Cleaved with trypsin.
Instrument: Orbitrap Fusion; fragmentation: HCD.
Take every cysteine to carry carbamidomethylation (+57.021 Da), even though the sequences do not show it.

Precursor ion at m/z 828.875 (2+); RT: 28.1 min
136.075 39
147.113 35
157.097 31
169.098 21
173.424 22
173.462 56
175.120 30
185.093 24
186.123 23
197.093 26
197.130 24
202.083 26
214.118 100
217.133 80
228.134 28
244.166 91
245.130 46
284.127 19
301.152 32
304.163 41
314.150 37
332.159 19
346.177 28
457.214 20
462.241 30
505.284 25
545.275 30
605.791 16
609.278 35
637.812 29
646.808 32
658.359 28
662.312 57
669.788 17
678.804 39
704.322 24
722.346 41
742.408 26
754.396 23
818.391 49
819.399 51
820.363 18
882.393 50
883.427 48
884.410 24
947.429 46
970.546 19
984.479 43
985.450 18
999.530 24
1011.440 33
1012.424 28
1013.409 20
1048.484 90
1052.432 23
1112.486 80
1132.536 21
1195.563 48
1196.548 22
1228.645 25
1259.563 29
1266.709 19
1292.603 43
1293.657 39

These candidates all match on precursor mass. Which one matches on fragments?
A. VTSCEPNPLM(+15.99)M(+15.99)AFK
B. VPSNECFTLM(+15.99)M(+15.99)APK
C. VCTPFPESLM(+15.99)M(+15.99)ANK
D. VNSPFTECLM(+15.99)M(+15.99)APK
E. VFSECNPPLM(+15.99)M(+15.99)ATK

It is D, VNSPFTECLM(+15.99)M(+15.99)APK.

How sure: 99%
Assigned peaks: y1 = 147.113, a2 = 186.123, b2-NH3 = 197.093, b2 = 214.118, y2 = 244.166, b3-NH3 = 284.127, b3 = 301.152, int PFT = 346.177, y4 = 462.241, b5 = 545.275, y5 = 609.278, y11-CH4SO^2+ = 646.808, y6-CH4SO = 658.359, y11^2+ = 678.804, y7-CH4SO = 818.391, y7-CH4SO iso1 = 819.399, prec-NH3^2+ = 820.363, y7 = 882.393, y8 = 1011.440, b9 = 1048.484, y9 = 1112.486, y10 = 1259.563, y11-CH4SO = 1292.603